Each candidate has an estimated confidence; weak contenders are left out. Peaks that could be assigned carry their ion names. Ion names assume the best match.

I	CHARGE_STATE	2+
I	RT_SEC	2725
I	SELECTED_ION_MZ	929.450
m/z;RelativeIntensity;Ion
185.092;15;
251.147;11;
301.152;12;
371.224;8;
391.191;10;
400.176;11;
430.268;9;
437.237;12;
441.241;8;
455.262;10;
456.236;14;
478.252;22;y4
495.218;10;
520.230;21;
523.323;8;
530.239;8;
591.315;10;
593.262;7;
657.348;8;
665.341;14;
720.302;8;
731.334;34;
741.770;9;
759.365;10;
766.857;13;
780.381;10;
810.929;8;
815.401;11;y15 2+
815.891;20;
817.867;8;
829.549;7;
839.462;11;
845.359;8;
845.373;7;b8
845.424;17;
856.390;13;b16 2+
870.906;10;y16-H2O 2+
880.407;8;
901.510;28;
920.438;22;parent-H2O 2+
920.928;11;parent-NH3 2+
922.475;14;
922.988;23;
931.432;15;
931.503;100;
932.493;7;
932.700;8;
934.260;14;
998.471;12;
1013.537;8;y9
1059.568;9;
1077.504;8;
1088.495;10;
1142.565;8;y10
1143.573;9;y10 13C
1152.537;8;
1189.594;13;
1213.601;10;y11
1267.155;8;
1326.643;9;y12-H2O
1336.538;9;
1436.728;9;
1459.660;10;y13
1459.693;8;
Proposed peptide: VEAVN[+0.9840]MAEGIIHDTETK [65%]
Observed mass: 1856.885 Da

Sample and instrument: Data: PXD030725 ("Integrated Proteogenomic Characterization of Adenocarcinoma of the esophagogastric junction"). The sample originates from Homo sapiens. Conditions of this sample: material: esophagogastric junction tissue. Proteins were cut into peptides with trypsin. Instrument = autoflex.